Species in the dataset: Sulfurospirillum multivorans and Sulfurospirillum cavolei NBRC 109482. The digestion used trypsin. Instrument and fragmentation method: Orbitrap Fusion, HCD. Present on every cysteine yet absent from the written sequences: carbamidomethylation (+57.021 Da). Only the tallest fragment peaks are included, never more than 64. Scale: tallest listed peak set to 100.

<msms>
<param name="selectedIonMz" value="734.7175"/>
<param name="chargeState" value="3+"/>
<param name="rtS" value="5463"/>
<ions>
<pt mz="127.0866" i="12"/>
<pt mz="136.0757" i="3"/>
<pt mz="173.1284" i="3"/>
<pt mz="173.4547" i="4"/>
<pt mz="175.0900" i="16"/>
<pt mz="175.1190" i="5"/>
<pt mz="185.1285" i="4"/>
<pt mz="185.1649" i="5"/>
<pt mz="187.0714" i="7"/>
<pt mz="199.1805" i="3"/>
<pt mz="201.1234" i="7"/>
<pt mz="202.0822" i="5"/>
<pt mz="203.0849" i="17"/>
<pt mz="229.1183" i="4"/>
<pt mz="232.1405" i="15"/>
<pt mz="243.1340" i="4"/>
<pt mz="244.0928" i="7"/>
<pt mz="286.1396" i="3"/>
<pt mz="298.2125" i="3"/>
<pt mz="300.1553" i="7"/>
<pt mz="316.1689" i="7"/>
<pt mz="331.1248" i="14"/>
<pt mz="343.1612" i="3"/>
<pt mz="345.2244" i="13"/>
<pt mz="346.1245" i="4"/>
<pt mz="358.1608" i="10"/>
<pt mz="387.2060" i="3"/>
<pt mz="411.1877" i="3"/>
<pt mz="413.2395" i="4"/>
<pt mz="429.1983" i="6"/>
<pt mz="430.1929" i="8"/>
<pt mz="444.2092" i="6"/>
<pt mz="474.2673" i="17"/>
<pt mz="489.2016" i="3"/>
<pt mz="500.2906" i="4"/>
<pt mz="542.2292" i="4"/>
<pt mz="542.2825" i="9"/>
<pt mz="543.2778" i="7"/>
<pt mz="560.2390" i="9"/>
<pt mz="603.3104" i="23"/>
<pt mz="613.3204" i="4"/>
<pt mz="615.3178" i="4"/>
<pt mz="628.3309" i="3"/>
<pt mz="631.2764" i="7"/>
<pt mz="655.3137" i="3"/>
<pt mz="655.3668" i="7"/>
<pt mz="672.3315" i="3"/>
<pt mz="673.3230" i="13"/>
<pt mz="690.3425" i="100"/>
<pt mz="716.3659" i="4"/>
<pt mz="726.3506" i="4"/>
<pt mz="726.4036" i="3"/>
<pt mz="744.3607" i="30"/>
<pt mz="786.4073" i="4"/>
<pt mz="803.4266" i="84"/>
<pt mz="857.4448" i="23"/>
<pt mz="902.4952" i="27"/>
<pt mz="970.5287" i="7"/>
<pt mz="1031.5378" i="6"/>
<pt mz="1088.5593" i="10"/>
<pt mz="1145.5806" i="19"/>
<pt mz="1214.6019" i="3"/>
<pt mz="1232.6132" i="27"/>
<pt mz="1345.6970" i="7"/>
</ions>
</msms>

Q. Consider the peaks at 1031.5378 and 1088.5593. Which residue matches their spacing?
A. It works out to 57.0215, which fits glycine (G) (residue mass 57.0215).

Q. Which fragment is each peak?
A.
y1 +R: 175.1190
y2 +G: 232.1405
y3 +L: 345.2244
y4 +E: 474.2673
y5 +E: 603.3104
y6 +S: 690.3425
y7 +I: 803.4266
y8 +V: 902.4952
y9 +E: 1031.5378
y10 +G: 1088.5593
y11 +G: 1145.5806
y12 +S: 1232.6132
y13 +I: 1345.6970
b2 +AM: 203.0849
b3 +L: 316.1689
b5 +ED: 560.2390
b6 +I: 673.3230
b7 +A: 744.3607
b8 +I: 857.4448
b9 +I: 970.5287
y6-H2O: 672.3315
y7-NH3: 786.4073
y12-H2O: 1214.6019
b5-H2O: 542.2292
b6-H2O: 655.3137
b7-H2O: 726.3506
a2: 175.0900
a7: 716.3659
int IS-CO: 173.1284
int IA: 185.1285
int GE: 187.0714
int IS: 201.1234
int SGG: 202.0822
int DI: 229.1183
int LE: 243.1340
int GGE: 244.0928
int GEV: 286.1396
int IAI: 298.2125
int DIA: 300.1553
int SGGE: 331.1248
int GGEV: 343.1612
int SEE: 346.1245
int LED: 358.1608
int DIAI: 413.2395
int EDIA: 429.1983
int MLED: 489.2016

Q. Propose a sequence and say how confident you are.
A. AMLEDIAIISGGEVISEELGR (prob. 99%)

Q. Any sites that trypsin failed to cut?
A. Zero.

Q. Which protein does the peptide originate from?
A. Chaperonin GroEL (groL, A0A2D3W6L4, Sulfurospirillum cavolei), residues 271 to 291 (not unique: other genes encoding it, 1).

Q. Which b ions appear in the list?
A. b2, b3, b5, b6, b7, b8 and b9.

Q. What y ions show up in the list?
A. y1, y2, y3, y4, y5, y6, y7, y8, y9, y10, y11, y12 and y13.